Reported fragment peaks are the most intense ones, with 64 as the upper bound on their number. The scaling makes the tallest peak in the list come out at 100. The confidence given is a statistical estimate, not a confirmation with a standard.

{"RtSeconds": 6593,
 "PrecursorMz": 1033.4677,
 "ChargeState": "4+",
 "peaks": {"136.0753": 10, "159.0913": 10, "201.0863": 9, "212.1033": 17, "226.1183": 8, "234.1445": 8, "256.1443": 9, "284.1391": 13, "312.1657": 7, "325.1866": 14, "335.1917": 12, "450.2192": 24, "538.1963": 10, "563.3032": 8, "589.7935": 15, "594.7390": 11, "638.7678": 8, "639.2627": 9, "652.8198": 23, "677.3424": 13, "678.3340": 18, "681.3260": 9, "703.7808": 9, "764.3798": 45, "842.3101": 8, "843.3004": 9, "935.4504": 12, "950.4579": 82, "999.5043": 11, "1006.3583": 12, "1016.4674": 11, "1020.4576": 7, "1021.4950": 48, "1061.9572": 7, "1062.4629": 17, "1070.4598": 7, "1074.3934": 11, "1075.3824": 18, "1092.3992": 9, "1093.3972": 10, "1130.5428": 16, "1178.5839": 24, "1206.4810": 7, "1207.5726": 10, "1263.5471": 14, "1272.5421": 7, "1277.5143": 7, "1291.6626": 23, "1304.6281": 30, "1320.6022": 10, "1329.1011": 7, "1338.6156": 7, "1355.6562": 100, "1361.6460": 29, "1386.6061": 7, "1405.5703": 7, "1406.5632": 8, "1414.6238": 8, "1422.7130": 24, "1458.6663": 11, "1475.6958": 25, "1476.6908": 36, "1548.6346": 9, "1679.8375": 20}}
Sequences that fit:
  (+57.02)-HMNADTDYSIAEAAFNKGETAM(+15.99)TINGPWAWSNIDTSK - outside chance
  H(+57.02)MNADTDYSIAEAAFNKGETAM(+15.99)TINGPWAWSNIDTSK - outside chance
  HMNADTD(+57.02)YSIAEAAFNKGETAM(+15.99)TINGPWAWSNIDTSK - outside chance
The doubt is over which residue is modified.
Observed mass: 4129.842 Da
Peaks accounted for, assuming the first: imm(Y) at 136.0753, imm(W) at 159.0913, internal AE at 201.0863, y2+ at 234.1445, internal PW-CO at 256.1443, internal PW at 284.1391, y3+ at 335.1917, y4+ at 450.2192, b9-NH3++ at 538.1963, y5+ at 563.3032, b10-NH3++ at 594.7390, b11++ at 638.7678, y11++ at 652.8198, y6+ at 677.3424, y12++ at 681.3260, y7+ at 764.3798, b7+ at 842.3101, y8+ at 950.4579, y9+ at 1021.4950, b19++ at 1061.9572, b19++ 13C at 1062.4629, b9-H2O+ at 1074.3934, b9-NH3+ at 1075.3824, b9+ at 1092.3992, b9+ 13C at 1093.3972, y10+ at 1207.5726, y11+ at 1304.6281, y12+ at 1361.6460, b12+ at 1405.5703, b12+ 13C at 1406.5632, y13-NH3+ at 1458.6663, y13+ at 1475.6958, y13+ 13C at 1476.6908

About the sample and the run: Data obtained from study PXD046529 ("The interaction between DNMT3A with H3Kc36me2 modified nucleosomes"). Organism of origin: Homo sapiens. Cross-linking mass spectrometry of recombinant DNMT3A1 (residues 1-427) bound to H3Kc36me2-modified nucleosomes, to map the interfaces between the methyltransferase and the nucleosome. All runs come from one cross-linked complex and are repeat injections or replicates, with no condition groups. Conditions of this sample: material: recombinant DNMT3A1 (1-427) in complex with H3Kc36me2 nucleosomes; treatment: EDC/sulfo-NHS cross-linking; extract: gel bands above DNMT3A1 1-427, tryptic digest. The protein sample was treated with trypsin for digestion. MS instrument: Orbitrap Fusion Lumos.